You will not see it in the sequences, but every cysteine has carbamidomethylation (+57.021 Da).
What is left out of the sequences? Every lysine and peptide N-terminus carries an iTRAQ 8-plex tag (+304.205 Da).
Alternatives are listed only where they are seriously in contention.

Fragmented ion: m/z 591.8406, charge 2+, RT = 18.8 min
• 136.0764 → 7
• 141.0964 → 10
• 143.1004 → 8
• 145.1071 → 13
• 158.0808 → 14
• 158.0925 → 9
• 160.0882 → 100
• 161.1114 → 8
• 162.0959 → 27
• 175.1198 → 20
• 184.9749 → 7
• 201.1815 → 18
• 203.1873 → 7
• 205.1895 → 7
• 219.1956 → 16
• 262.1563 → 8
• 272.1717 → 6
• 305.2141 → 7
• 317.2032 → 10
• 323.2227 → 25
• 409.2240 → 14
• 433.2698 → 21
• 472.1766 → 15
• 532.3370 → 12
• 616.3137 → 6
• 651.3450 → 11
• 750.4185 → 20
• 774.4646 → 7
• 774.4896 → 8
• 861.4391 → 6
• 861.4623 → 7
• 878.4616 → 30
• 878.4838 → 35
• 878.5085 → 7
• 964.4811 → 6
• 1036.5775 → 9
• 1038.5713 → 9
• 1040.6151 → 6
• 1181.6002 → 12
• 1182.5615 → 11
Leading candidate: QVIEYAR
ID confidence: 98%
Modified residues: only the fixed ones; Precursor error: -3.8 ppm; Intensity explained: 22%; Bonds covered: 4 of 6; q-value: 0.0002
Annotated peaks: imm Y (136.0764), y1-NH3 (158.0925), y1 (175.1198), tag ion (305.2141), y3 (409.2240), b1 (433.2698), b2 (532.3370), y5 (651.3450), y6 (750.4185), b4 (774.4646)

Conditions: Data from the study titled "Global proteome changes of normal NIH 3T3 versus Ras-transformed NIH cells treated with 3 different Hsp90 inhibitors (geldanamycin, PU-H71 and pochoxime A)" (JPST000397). Sample source (organism): Mus musculus. Sample conditions: material: cultured fibroblast cells; time: 24 h treatment; medium: DMEM with 10% fetal bovine serum; mixed in run: normal NIH-3T3 and Ras-transformed NIH-3T3 cells treated with vehicle (DMSO), geldanamycin, PU-H71 or pochoxime A. The peptides come from proteins digested with trypsin. The measurements were made on TripleTOF 5600.